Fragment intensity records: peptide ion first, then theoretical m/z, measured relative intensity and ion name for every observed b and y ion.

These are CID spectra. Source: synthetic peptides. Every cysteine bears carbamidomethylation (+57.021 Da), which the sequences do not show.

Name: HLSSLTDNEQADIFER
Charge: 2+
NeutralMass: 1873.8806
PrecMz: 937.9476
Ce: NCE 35
ions:
  1737.829: 7  # y15
  1700.776: 9  # b15
  1624.745: 100  # y14
  1571.734: 4  # b14
  1537.713: 25  # y13
  1450.681: 10  # y12
  1424.665: 17  # b13
  1337.597: 56  # y11
  1311.581: 32  # b12
  1236.549: 26  # y10
  1196.554: 9  # b11
  1125.517: 9  # b10
  1121.522: 52  # y9
  1007.479: 11  # y8
  997.458: 9  # b9
  878.437: 15  # y7
  869.418: 7  # y15++
  868.416: 6  # b8
  850.892: 1  # b15++
  812.876: 1  # y14++
  786.370: 1  # b14++
  769.360: 1  # y13++
  754.373: 28  # b7
  750.378: 12  # y6
  725.844: 1  # y12++
  679.341: 12  # y5
  669.302: 1  # y11++
  656.294: 1  # b12++
  639.346: 5  # b6
  598.781: 1  # b11++
  564.314: 34  # y4
  561.265: 1  # y9++
  538.298: 8  # b5
  504.243: 1  # y8++
  499.233: 1  # b9++
  451.230: 12  # y3
  425.214: 2  # b4
  338.182: 3  # b3
  304.162: 1  # y2

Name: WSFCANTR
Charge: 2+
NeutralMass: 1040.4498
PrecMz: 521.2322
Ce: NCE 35
ions:
  867.345: 2  # b7
  855.378: 25  # y7
  768.346: 100  # y6
  766.298: 7  # b6
  652.255: 4  # b5
  621.277: 44  # y5
  581.218: 9  # b4
  461.247: 32  # y4
  428.193: 5  # y7++
  421.187: 7  # b3
  390.210: 18  # y3
  384.677: 16  # y6++
  311.142: 4  # y5++
  276.167: 11  # y2
  274.119: 21  # b2
  231.127: 2  # y4++
  175.119: 4  # y1

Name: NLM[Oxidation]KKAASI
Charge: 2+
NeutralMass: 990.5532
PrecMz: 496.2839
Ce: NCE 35
ions:
  877.518: 1  # y8
  860.466: 4  # b8
  773.434: 47  # b7
  764.433: 100  # y7
  702.397: 21  # b6
  631.360: 16  # b5
  617.398: 77  # y6
  503.265: 3  # b4
  489.303: 44  # y5
  439.262: 65  # y8++
  430.737: 77  # b8++
  387.221: 23  # b7++
  382.720: 91  # y7++
  375.170: 21  # b3
  361.208: 6  # y4
  351.702: 4  # b6++
  316.183: 2  # b5++
  309.203: 3  # y6++
  290.171: 8  # y3
  252.136: 1  # b4++
  245.155: 1  # y5++
  228.134: 54  # b2
  219.134: 50  # y2

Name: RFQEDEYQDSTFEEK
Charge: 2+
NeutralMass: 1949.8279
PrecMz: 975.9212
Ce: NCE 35
ions:
  1804.730: 22  # b14
  1794.734: 1  # y14
  1675.687: 42  # b13
  1647.666: 3  # y13
  1546.645: 21  # b12
  1519.607: 3  # y12
  1399.576: 22  # b11
  1390.564: 9  # y11
  1298.528: 17  # b10
  1275.538: 38  # y10
  1211.496: 100  # b9
  1146.495: 16  # y9
  1096.469: 32  # b8
  983.432: 1  # y8
  968.411: 33  # b7
  902.868: 5  # b14++
  897.871: 3  # y14++
  855.373: 17  # y7
  838.347: 8  # b13++
  824.336: 1  # y13++
  805.348: 31  # b6
  760.307: 1  # y12++
  740.346: 69  # y6
  700.292: 2  # b11++
  676.305: 66  # b5
  653.314: 10  # y5
  649.768: 1  # b10++
  638.272: 1  # y10++
  606.252: 7  # b9++
  561.278: 15  # b4
  552.266: 16  # y4
  492.219: 1  # y8++
  432.235: 2  # b3
  428.190: 1  # y7++
  405.198: 5  # y3
  304.177: 1  # b2
  276.155: 2  # y2

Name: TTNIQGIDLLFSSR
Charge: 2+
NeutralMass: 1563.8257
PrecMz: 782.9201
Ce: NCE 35
ions:
  1463.785: 1  # y13
  1390.721: 6  # b13
  1362.738: 8  # y12
  1303.689: 5  # b12
  1248.695: 12  # y11
  1216.657: 17  # b11
  1135.611: 74  # y10
  1069.589: 28  # b10
  1007.552: 100  # y9
  956.505: 18  # b9
  950.531: 20  # y8
  843.421: 13  # b8
  837.446: 78  # y7
  732.396: 9  # y13++
  728.394: 29  # b7
  722.420: 20  # y6
  681.872: 27  # y12++
  615.310: 5  # b6
  609.336: 33  # y5
  568.309: 4  # y10++
  558.288: 20  # b5
  504.280: 4  # y9++
  496.251: 61  # y4
  430.230: 24  # b4
  419.227: 1  # y7++
  349.183: 23  # y3
  317.146: 10  # b3
  262.151: 3  # y2